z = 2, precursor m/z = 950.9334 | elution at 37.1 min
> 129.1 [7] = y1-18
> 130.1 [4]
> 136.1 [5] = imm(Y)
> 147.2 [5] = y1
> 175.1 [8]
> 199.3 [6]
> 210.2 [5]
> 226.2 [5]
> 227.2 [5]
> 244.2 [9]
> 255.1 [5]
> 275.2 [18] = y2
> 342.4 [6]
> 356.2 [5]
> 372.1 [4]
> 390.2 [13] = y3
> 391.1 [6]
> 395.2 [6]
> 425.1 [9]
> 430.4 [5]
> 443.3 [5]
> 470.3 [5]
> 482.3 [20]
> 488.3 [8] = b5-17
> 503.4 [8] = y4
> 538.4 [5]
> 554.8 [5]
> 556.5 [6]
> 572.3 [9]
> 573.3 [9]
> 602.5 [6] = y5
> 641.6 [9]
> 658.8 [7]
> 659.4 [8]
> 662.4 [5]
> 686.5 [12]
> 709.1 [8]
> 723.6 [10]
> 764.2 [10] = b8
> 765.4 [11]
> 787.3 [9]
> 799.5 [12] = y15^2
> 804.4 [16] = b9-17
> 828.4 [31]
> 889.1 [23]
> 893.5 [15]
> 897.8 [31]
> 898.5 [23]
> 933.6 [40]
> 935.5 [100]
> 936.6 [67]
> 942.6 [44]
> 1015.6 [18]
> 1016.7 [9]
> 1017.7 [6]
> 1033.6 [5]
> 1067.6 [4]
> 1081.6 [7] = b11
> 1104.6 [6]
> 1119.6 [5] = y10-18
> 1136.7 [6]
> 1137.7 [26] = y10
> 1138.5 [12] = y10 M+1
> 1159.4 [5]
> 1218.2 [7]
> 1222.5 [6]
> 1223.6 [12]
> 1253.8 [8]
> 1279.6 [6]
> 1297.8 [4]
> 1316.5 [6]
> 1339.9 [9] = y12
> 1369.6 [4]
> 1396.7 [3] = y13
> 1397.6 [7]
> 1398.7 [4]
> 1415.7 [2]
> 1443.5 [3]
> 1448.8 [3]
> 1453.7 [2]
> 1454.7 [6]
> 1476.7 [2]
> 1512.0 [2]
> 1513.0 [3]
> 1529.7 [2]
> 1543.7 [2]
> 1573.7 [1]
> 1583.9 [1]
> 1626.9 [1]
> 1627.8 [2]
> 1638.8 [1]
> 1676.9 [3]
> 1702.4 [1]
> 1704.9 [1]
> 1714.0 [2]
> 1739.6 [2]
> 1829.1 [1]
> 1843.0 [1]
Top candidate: TSDSNGSDGPYSMVLDKK (prob. 0.99)
Modifications: none
Intensity explained: 18%
Cleavages seen: 10 of 17
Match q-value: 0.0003
Observed mass: 1899.852 Da

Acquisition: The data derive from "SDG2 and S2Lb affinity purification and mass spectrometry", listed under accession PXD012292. Sample origin: Arabidopsis thaliana. Sample details: material: seedlings; time: 10 days old. Cleavage enzyme: trypsin. Spectra were acquired on Orbitrap Fusion. Fragment tolerance: 0.5 m/z.